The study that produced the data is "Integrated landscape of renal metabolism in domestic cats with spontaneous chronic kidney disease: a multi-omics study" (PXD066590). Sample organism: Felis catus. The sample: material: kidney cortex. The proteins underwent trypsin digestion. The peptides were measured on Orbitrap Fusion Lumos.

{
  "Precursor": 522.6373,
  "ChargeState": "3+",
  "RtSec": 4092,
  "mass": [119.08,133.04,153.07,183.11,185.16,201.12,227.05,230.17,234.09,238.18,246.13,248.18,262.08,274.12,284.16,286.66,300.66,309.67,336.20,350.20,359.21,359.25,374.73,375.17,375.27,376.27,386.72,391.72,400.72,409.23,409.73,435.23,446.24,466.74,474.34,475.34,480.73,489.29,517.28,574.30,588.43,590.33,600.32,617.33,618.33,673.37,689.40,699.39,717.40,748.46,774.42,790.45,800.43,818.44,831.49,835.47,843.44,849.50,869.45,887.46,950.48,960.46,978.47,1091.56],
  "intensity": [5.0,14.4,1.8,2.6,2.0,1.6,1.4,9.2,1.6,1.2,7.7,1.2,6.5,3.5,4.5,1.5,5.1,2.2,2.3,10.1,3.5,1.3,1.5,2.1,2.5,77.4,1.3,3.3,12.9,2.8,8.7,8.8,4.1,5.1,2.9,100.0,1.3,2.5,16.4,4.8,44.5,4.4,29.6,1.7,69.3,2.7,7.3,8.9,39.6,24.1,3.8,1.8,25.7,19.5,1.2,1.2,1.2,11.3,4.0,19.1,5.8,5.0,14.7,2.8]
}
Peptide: [+229.1629]-ESATVTC[+57.0215]LVK[+229.1629] (prob. 99%)
Mods: a TMT 6/10/11-plex tag on the N-terminus, carbamidomethylation on C7 and a TMT 6/10/11-plex tag on K10 | Formula: C62[13C]8H122N14[15N]2O21S | Monoisotopic mass: 1564.8900 Da | Error: +0.0 ppm | Share of listed intensity explained: 82% | Backbone bonds with an ion: 9 of 9 | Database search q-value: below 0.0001 | Protein: Ig-like domain-containing protein (A0ABI7X151) | Position in protein: 7-16
Fragment annotation: 475.34 is y2 | 376.27 is y1 | 618.33 is b4 | 588.43 is y3 | 717.40 is b5 | 600.32 is b4-H2O | 800.43 is b6-H2O | 748.46 is y4 | 818.44 is b6 | 517.28 is b3 | 978.47 is b7 | 133.04 is immonium C(cam) | 849.50 is y5 | 230.17 is whole tag | 699.39 is b5-H2O | 246.13 is int. C[+57.0215]L-CO | 689.40 is a5 | 262.08 is int. TC[+57.0215] | 950.48 is a7 | 960.46 is b7-H2O | 590.33 is a4 | 446.24 is b2 | 274.12 is int. C[+57.0215]L | 359.21 is b1 | 1091.56 is b8 | 183.11 is int. TV-H2O | 489.29 is a3 | 375.17 is int. TC[+57.0215]L | 790.45 is a6 | 201.12 is int. TV | 234.09 is int. TC[+57.0215]-CO | 374.73 is y4(2+) | 359.25 is y1-NH3 | 831.49 is y5-H2O | 238.18 is y2(2+)